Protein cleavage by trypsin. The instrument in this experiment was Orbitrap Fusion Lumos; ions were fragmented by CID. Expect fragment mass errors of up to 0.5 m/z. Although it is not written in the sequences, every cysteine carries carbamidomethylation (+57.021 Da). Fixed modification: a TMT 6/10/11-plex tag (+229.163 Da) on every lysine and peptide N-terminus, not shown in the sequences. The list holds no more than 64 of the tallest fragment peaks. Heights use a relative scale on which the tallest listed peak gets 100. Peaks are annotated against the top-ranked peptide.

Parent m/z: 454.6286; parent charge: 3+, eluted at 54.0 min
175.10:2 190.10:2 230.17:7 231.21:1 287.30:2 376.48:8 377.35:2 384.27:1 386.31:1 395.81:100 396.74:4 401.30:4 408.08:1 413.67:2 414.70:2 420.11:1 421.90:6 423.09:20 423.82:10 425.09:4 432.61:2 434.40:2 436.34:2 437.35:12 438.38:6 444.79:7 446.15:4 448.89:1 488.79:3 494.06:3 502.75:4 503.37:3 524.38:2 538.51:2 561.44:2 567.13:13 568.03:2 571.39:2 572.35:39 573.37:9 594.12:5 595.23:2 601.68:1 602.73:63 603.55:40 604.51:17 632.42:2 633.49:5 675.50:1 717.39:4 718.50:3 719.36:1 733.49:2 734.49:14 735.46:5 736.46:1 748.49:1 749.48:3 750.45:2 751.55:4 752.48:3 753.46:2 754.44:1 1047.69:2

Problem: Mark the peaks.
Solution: 395.81 (y3++); 488.79 (y5++); 494.06 (b6++); 572.35 (b4); 573.37 (b4 iso1)

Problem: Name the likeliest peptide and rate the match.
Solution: GVADGKK (prob. 95%)

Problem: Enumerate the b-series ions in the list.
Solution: b4 and b6.